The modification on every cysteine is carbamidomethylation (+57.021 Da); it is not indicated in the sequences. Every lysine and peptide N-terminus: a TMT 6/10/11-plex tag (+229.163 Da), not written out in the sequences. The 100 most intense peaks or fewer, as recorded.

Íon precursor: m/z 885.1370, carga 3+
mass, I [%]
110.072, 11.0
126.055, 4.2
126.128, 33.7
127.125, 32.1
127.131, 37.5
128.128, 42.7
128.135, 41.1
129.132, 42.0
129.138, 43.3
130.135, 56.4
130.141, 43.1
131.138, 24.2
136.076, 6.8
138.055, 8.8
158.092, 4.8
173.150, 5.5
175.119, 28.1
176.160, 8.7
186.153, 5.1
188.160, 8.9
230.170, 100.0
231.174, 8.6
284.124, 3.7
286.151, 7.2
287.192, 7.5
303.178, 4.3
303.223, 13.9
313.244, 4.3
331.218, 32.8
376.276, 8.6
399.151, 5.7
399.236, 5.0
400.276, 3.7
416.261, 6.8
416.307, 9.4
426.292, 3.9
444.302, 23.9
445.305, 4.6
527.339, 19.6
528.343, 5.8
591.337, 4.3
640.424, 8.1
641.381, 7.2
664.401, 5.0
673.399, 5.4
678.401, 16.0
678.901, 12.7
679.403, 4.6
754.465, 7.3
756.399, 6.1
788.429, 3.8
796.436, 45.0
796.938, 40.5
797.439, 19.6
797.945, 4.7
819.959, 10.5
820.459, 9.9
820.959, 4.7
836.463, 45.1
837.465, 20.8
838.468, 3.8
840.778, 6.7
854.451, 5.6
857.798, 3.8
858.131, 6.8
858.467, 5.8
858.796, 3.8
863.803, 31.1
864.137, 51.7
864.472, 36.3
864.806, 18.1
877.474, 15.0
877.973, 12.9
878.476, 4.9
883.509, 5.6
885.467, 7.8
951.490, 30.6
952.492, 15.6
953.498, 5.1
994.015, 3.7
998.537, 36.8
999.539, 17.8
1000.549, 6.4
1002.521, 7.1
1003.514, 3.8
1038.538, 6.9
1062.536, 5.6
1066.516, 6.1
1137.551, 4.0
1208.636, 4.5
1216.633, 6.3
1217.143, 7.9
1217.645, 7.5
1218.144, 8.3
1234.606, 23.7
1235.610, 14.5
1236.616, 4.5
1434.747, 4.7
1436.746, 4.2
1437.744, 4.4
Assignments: y1 = 175.119, y2 = 303.178, y3 = 416.261, y6 = 673.399, y7 = 836.463, y8 = 951.490, y9 = 1066.516, y10 = 1137.551, y11 = 1234.606, y12(2+) = 796.436, b1 = 331.218, b2 = 444.302, b3 = 591.337, b7 = 1062.536, y1-NH3 = 158.092, y2-NH3 = 286.151, y3-NH3 = 399.236, b2-H2O = 426.292, b3-CH4SO = 527.339, b4-CH4SO = 640.424, b5-CH4SO = 754.465, b6-CH4SO = 883.509, b7-CH4SO = 998.537, a1 = 303.223, a2 = 416.307, p-CH4SO(3+) = 863.803, internal PAD = 284.124, internal PADD = 399.151, internal DKPA = 641.381, Imm-Y = 136.076, whole tag = 230.170, reporter ion = 126.128, reporter ion = 127.125, reporter ion = 127.131, reporter ion = 128.128, reporter ion = 128.135, reporter ion = 129.132, reporter ion = 129.138, reporter ion = 130.135, reporter ion = 130.141, reporter ion = 131.138, whole tag+i = 231.174, b2+i = 445.305, b3-CH4SO+i = 528.343, y12(2+)+i = 796.938, y12(2+)+2i = 797.439, y12(2+)+3i = 797.945, y7+i = 837.465, y7+2i = 838.468, p-CH4SO(3+)+i = 864.137, p-CH4SO(3+)+2i = 864.472, p-CH4SO(3+)+3i = 864.806, y8+i = 952.492, y8+2i = 953.498, b7-CH4SO+i = 999.539, b7-CH4SO+2i = 1000.549, y11+i = 1235.610, y11+2i = 1236.616
Match: TLM(ox)LNEDKPADDYSAVLQR
Posterior probability: 99%
Modifications: oxidation on M3
Theoretical neutral mass: 2652.3835 Da
Mass error: +2.1 ppm
Matched intensity: 81%
Bonds covered: 13 of 18
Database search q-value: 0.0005
Protein match: Sarcalumenin (Srl, Q7TQ48)
Residues: 40-58
Precursor neutral mass: 2652.389 Da

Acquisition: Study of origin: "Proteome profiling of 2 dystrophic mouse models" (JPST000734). The sample analysed here came from Mus musculus. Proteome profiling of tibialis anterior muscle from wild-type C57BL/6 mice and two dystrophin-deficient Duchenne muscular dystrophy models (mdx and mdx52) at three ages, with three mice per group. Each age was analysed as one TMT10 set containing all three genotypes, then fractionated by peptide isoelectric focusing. Experimental condition: strain: C57BL/6 background; material: tibialis anterior muscle; health: mixed: healthy and Duchenne muscular dystrophy models; time: 80 weeks of age; multiplexed genotypes: wild type, mdx, mdx52 (3 mice each); fraction: IEF fraction 48. The protein sample was treated with trypsin for digestion. Instrument: Q Exactive (fragmentation by HCD).